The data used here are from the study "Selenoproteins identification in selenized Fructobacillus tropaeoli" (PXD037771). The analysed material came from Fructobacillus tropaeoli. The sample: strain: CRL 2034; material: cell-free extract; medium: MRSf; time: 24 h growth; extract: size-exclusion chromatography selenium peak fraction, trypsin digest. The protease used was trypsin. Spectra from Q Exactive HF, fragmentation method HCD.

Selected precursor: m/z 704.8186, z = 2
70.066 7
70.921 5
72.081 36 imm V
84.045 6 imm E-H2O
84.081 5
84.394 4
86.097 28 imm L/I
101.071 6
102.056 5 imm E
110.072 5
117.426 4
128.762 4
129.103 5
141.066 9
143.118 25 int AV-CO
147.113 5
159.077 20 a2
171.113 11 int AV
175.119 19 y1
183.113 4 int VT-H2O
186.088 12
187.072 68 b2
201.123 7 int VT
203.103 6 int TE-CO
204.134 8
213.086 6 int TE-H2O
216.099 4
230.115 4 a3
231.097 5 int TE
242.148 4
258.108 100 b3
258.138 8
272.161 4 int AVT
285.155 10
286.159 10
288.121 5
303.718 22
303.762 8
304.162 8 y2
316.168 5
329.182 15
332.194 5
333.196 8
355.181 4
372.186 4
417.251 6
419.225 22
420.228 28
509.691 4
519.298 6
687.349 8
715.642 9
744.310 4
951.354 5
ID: GEAVTEEEM[Oxidation]IER
Assignment confidence: 0.90
Mass error: +2.7 ppm
Matched intensity: 56%
Bonds covered: 4 of 11
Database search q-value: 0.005
Protein: Uncharacterized protein (FTRO_0070950, A0A3F3HCK9)
Residues: 24-35
Residues the ladder does not order: G1-E2, V4-I10